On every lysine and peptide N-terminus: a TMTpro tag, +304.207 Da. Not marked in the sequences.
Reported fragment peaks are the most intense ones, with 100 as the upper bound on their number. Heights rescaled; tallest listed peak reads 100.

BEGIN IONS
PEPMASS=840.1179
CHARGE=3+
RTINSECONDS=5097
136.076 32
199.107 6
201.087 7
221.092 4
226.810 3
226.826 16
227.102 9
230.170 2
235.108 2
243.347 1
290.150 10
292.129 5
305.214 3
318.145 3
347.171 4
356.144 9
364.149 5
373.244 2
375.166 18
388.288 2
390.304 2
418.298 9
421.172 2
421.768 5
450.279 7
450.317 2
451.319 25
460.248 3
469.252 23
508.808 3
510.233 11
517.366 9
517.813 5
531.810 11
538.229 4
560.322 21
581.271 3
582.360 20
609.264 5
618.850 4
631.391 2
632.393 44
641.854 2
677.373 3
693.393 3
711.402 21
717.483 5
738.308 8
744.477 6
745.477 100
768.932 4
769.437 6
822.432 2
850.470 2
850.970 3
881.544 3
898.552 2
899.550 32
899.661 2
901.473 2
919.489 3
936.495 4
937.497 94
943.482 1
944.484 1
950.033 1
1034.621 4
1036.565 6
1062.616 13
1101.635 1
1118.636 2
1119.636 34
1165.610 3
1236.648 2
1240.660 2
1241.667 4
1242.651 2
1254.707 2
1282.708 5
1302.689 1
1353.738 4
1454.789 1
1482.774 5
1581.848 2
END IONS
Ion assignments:
ion	m/z
y1+	451.319
y2+	582.360
y3+	711.402
y5+	937.497
y5++	469.252
y6+	1036.565
y7+	1165.610
y8+	1236.648
b1+	418.298
b2+	517.366
b3+	632.393
b4+	745.477
b6+	899.550
b7+	1062.616
b8+	1119.636
b9+	1282.708
b10+	1353.738
b11+	1482.774
b12+	1581.848
y3-H2O+	693.393
y4-H2O+	822.432
y5-H2O+	919.489
y5-H2O++	460.248
b6-H2O+	881.544
b8-H2O+	1101.635
a1+	390.304
a4+	717.483
a7+	1034.621
a9+	1254.707
a11+	1454.789
internal PE-CO	199.107
internal AE	201.087
internal GY	221.092
internal PE	227.102
internal YA	235.108
internal GYA	292.129
internal PGY	318.145
internal PEE	356.144
internal YAE	364.149
internal PGYG	375.166
internal GYAE	421.172
internal PGYGY	538.229
internal PGYGYA	609.264
imm. Y	136.076
whole tag	305.214
ID: LVDLPGYGYAEVPEEMK 0.99
PTMs: only the fixed ones
Calculated monoisotopic mass: 2517.3322 Da
Precursor mass error: -0.1 ppm
Bonds covered: 14 of 16
Residues whose order the peaks leave open: P5-G6, P13-E14

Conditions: Peptides were generated by digestion with trypsin. Measurements were performed with Orbitrap Fusion Lumos as the instrument.